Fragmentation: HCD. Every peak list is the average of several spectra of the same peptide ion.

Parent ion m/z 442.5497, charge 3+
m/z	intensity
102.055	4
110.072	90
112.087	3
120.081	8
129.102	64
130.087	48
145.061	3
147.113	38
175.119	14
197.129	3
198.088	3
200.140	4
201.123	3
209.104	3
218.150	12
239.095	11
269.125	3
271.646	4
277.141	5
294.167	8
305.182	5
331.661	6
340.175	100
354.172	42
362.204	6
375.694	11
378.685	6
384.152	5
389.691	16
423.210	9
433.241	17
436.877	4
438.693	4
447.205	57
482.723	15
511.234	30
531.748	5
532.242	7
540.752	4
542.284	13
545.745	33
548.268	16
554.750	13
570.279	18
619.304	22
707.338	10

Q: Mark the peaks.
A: y1 at 147.113 | y2 at 218.150 | y3 at 305.182 | y4 at 362.204 | y5 at 433.241 | y6 at 548.268 | y7 at 619.304 | y8^2 at 378.685 | b2 at 294.167 | b3 at 423.210 | b4 at 570.279 | b5 at 707.338 | b5^2 at 354.172 | b6^2 at 389.691 | b7^2 at 447.205 | b8^2 at 482.723 | b9^2 at 511.234 | b10^2 at 554.750 | y1-H2O at 129.102 | y1-NH3 at 130.087 | y2-H2O at 200.140 | y2-NH3 at 201.123 | b2-NH3 at 277.141 | b7-NH3^2 at 438.693 | b10-H2O^2 at 545.745 | a4 at 542.284 | precursor-NH3^3 at 436.877 | int. GS at 145.061 | int. HA at 209.104 | immonium E at 102.055 | immonium H at 110.072 | immonium R-NH3 at 112.087 | immonium F at 120.081

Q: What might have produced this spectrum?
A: HREFHADAGSAK
Confidence in the match: very high

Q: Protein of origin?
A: Protease HtpX (htpX, P23894), residues 220 to 231.

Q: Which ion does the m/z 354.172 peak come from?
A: m/z 354.172, ion b5^2, the first 5 residues (HREFH), charge 2+.

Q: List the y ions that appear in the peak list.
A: y1, y2, y3, y4, y5, y6, y7 and y8.